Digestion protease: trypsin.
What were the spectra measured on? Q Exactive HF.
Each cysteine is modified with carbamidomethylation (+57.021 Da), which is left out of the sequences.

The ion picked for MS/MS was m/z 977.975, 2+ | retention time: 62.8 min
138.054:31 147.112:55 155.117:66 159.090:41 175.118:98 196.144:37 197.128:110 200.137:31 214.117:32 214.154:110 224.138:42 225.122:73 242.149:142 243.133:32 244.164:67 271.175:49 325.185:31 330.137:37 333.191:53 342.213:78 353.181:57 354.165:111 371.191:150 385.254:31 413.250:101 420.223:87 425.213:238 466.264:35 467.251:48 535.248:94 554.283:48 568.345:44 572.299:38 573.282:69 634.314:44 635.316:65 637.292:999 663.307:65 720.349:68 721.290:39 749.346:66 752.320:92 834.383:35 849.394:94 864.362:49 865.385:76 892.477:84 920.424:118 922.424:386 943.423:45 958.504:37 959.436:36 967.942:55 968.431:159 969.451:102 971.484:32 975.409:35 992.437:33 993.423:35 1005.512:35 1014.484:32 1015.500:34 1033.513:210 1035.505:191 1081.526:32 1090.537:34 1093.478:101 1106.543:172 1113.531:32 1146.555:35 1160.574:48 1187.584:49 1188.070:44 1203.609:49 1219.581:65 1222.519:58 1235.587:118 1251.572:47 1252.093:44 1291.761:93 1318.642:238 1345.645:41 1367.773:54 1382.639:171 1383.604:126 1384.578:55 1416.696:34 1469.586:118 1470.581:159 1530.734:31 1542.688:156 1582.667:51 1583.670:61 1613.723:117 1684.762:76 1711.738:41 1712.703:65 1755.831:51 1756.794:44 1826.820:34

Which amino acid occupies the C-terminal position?
R = arginine.

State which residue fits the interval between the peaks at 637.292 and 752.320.
Taking the difference yields 115.028, in agreement with aspartate (D), residue mass 115.027.

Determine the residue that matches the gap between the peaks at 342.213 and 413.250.
Gap of 71.037 observed, consistent with residue mass 71.037 for alanine (A).

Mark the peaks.
y1 = 175.12 | y3 = 425.21 | y5 = 637.29 | y6 = 752.32 | y8 = 922.42 | y9 = 1035.51 | y10 = 1106.54 | y11 = 1235.59 | y12 = 1382.64 | y13 = 1542.69 | y14 = 1613.72 | y15 = 1684.76 | y17 = 1826.82 | b2 = 200.14 | b3 = 271.18 | b4 = 342.21 | b5 = 413.25 | b6 = 573.28 | b7 = 720.35 | b8 = 849.39 | b9 = 920.42 | b10 = 1033.51 | b11 = 1090.54 | b12 = 1203.61 | b13 = 1318.64 | b15 = 1530.73 | b4-NH3 = 325.19 | b10-H2O = 1015.50 | a5 = 385.25 | a10 = 1005.51 | parent-NH3 2+ = 969.45 | int AAA = 214.12

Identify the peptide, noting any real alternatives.
KAAAACFEAIGLDPDSYR - 0.90
Probable co-eluting peptide: QLELSCETQDDVDSWK (2+, m/z 976.93): y1 = 147.11 | b2 = 242.15 | y2 = 333.19 | b3 = 371.19 | y3 = 420.22 | y4 = 535.25 | y5 = 634.31 | y6 = 749.35 | y9 = 1093.48 | y10 = 1222.52 | y12 = 1469.59 | y13 = 1582.67